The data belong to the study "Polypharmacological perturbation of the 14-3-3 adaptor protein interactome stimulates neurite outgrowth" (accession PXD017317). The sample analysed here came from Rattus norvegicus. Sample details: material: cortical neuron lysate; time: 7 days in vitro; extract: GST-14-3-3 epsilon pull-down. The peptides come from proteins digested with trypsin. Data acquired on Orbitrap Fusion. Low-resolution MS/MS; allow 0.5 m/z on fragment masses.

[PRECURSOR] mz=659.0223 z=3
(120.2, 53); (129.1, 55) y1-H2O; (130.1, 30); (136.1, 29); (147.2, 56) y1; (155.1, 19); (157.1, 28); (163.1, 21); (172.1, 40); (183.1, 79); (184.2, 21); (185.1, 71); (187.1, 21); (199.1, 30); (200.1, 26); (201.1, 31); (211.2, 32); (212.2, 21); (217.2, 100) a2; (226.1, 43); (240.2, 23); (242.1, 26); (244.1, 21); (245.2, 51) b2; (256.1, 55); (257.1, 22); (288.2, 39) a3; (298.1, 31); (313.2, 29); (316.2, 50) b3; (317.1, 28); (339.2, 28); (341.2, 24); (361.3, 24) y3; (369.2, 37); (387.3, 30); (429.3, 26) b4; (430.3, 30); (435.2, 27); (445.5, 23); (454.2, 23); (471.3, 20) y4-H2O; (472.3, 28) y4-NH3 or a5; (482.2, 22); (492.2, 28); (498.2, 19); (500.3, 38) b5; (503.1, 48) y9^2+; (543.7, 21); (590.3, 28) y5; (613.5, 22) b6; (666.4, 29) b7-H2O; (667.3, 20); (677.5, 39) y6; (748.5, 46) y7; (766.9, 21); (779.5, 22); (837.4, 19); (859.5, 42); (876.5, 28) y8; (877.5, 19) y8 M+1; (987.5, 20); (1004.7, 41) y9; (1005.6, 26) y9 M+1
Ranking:
#1 MLALALAESAQQASTQTLK, probability 0.99
Modifications: none | Elemental formula: C84H147N23O29S | Error: -0.3 ppm | Explained intensity: 39% | Bond coverage: 12 of 18 | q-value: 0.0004